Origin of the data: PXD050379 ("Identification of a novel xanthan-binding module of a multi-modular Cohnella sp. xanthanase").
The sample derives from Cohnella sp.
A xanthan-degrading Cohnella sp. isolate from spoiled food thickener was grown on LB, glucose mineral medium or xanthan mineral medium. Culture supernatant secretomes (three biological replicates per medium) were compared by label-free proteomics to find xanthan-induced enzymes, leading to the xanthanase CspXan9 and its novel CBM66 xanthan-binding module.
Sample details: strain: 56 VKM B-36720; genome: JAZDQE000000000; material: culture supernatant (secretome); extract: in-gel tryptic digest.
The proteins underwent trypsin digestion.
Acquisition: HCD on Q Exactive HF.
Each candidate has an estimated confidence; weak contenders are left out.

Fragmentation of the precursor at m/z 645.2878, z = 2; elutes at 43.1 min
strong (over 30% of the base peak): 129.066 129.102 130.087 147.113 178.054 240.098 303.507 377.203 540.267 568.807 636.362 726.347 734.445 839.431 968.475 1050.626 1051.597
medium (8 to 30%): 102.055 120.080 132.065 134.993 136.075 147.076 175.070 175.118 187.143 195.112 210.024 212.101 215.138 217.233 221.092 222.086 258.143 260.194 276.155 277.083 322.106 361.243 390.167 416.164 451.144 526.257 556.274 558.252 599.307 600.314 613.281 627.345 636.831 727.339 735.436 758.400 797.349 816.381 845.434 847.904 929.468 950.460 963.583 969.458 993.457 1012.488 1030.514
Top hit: SSM[Oxidation]ELWYTEK, probability 0.99
Modifications: oxidation on M3
Formula: C57H84N12O20S
Theoretical neutral mass: 1288.5646 Da
Intensity explained: 36%
Backbone bonds with an ion: 8 of 9
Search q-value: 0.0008
Assigned peaks: 102.055 = immonium E, 129.102 = y1-H2O, 130.087 = y1-NH3, 136.075 = immonium Y, 147.076 = a2, 147.113 = y1, 175.070 = b2, 258.143 = y2-H2O, 276.155 = y2, 322.106 = b3, 377.203 = y3, 390.167 = internal M[Oxidation]EL, 526.257 = y8-CH4SO++, 540.267 = y4, 558.252 = y8++, 726.347 = y5, 839.431 = y6, 950.460 = y7-H2O, 968.475 = y7